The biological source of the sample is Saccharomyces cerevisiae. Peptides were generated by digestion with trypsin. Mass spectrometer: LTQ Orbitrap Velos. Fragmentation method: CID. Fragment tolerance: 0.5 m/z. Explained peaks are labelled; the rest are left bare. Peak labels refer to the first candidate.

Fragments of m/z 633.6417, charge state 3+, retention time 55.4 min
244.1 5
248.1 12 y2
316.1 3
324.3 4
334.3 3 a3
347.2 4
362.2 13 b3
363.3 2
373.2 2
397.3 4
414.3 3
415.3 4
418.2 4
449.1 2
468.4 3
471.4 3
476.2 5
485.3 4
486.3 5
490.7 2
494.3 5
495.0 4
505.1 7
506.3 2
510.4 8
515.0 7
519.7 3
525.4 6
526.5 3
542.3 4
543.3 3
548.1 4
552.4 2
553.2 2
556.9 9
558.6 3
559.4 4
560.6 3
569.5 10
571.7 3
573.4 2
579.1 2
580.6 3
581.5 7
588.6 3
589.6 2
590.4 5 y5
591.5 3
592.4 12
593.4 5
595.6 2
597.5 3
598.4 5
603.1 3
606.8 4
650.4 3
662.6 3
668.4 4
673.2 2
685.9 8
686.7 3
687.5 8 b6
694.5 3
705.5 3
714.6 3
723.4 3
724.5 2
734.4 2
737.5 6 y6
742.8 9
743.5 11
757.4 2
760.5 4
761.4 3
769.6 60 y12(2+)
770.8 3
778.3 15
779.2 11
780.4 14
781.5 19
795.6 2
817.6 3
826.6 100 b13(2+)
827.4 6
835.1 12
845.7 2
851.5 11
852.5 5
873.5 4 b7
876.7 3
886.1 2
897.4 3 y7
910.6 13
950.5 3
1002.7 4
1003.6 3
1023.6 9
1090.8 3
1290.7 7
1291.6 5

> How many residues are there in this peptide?
It has 15 residues.

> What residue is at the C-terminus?
It is lysine (K).

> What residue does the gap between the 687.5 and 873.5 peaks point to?
Observed 186.0, residue mass 186.1, matched to tryptophan (W).

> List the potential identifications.
[-17.0265]-QLHPVEWEC[+57.0215]FVKDTK (confident, 99%)